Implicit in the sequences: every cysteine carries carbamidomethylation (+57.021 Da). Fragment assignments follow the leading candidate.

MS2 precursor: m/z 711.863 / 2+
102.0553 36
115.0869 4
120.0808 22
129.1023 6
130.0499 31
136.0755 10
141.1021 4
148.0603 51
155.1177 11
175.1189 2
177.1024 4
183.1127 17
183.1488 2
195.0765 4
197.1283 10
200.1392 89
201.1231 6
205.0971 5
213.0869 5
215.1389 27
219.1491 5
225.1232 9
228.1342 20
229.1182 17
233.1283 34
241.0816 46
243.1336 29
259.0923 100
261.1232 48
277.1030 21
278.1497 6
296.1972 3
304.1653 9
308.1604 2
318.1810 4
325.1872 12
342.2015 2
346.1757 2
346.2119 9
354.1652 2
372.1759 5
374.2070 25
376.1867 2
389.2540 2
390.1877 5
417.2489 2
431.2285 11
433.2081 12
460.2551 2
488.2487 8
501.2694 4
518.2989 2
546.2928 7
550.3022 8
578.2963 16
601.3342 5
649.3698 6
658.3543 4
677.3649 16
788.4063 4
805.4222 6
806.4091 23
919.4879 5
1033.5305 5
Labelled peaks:
imm. E: 102.06
imm. F: 120.08
y1-H2O: 130.05
imm. Y: 136.08
y1: 148.06
internal GF-CO: 177.10
a2: 200.14
internal VE-CO: 201.12
internal GF: 205.10
internal EI-CO: 215.14
internal EI-H2O: 225.12
b2: 228.13
internal VE: 229.12
internal PY-CO: 233.13
internal EI: 243.13
y2-H2O: 259.09
internal PY: 261.12
y2: 277.10
internal GFV: 304.17
b3-NH3: 308.16
internal IGF: 318.18
b3: 325.19
internal VEI: 342.20
y3-H2O: 372.18
internal LPY: 374.21
internal FVE: 376.19
y3: 390.19
internal IGFV: 417.25
internal PYIG: 431.23
internal GFVE: 433.21
a4: 460.26
b4: 488.25
internal PYIGF: 578.30
b5: 601.33
b6: 658.35
internal PYIGFV: 677.36
b7: 805.42
b9: 1033.53
Candidates, best first:
1. NLPYIGFVEIEE (prob. 99%)
Bond coverage: 9 of 11
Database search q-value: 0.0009
Species: Roseburia intestinalis
Measured neutral mass: 1421.711 Da
Residues the ladder does not order: N1-L2, V8-E9

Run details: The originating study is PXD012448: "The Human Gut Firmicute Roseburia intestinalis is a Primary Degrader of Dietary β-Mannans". Source organism: Roseburia intestinalis L1-82. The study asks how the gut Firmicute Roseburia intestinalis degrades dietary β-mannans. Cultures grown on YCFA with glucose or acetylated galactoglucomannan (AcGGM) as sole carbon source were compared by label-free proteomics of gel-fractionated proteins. Sample conditions: strain: L1-82; genome: PRJNA30005; medium: YCFA with 0.5% acetylated galactoglucomannan; time: mid-exponential phase. Protein cleavage by trypsin. MS/MS on Q Exactive, fragmentation by HCD.